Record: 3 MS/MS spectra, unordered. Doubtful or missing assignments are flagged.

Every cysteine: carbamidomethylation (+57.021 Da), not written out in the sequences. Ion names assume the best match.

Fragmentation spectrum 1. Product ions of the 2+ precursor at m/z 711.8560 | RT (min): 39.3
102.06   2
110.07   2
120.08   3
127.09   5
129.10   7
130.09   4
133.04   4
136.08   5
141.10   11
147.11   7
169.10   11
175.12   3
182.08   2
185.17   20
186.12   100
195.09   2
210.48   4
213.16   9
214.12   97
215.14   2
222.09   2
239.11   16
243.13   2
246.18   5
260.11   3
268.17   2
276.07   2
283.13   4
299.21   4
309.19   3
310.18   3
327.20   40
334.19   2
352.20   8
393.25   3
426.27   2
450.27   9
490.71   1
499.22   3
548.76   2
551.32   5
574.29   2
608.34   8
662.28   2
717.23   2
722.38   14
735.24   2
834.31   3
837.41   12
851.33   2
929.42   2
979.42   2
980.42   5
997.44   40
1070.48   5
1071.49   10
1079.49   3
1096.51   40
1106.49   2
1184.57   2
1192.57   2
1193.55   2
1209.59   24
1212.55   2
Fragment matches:
147.11  y1 +K
246.18  y2 +V
393.25  y3 +F
450.27  y4 +G
551.32  y5 +T
608.34  y6 +G
722.38  y7 +N
837.41  y8 +D
997.44  y9 +C
499.22  y9++
1096.51  y10 +V
548.76  y10++
1209.59  y11 +I
214.12  b2 +NV
327.20  b3 +I
426.27  b4 +V
129.10  y1-H2O
130.09  y1-NH3
979.42  y9-H2O
980.42  y9-NH3
490.71  y9-NH3++
1079.49  y10-NH3
1192.57  y11-NH3
309.19  b3-H2O
310.18  b3-NH3
186.12  a2
299.21  a3
185.17  internal VI-CO
213.16  internal VI
260.11  internal VC
276.07  internal CD
120.08  imm F
133.04  imm C(cam)
Interpretation: NVIVCDNGTGFVK
Estimated probability: 99%
Theoretical neutral mass: 1421.6973 Da
Bonds covered: 11 of 12

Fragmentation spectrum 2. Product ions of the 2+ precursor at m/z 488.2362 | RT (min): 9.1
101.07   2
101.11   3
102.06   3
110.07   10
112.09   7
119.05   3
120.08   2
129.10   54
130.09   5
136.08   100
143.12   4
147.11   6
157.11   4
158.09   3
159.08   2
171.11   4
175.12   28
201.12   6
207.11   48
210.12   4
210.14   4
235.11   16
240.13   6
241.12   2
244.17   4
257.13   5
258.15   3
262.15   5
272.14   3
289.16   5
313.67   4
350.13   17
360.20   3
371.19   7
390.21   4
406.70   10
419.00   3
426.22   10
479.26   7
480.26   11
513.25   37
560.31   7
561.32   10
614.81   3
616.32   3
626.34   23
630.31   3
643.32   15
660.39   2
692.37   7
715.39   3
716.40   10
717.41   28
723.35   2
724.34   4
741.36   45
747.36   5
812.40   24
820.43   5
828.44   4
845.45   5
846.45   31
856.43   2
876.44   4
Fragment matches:
175.12  y1 +R
289.16  y2 +N
426.22  y3 +H
513.25  y4 +S
257.13  y4++
626.34  y5 +L
313.67  y5++
741.36  y6 +D
371.19  y6++
812.40  y7 +A
406.70  y7++
235.11  b2 +YA
350.13  b3 +D
157.11  y1-H2O
158.09  y1-NH3
272.14  y2-NH3
723.35  y6-H2O
724.34  y6-NH3
207.11  a2
201.12  internal LS
110.07  imm H
112.09  imm R-NH3
136.08  imm Y
Interpretation: YADLSHNR
Estimated probability: 98%
Theoretical neutral mass: 974.4570 Da
Bonds covered: 7 of 7

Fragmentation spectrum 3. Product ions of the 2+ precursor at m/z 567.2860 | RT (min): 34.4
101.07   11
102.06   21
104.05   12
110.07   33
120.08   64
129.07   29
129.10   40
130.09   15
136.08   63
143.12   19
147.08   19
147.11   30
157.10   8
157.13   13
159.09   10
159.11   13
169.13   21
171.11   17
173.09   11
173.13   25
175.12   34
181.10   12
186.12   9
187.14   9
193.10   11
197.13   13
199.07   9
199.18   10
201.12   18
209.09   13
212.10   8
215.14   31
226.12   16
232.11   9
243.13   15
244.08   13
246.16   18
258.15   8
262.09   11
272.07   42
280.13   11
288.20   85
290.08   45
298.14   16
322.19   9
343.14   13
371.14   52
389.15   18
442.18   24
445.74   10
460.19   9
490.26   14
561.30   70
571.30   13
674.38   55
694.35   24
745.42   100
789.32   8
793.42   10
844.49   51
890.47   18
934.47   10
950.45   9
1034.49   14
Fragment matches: no assignments
Interpretation: unassigned

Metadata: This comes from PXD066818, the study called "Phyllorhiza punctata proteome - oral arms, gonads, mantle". Tissues lysed in SDT buffer with sonication and heating, FASP with urea, iodoacetamide alkylation, trypsin digestion, desalting; nanoLC C18 (25 cm) 90 min gradient, Q Exactive HF positive mode, data-dependent top-15; spectral counting. Experimental condition: organism: Phyllorhiza punctata; material: gonads; setting: aquarium-maintained adults. The protease here was trypsin. These spectra were measured on Q Exactive HF.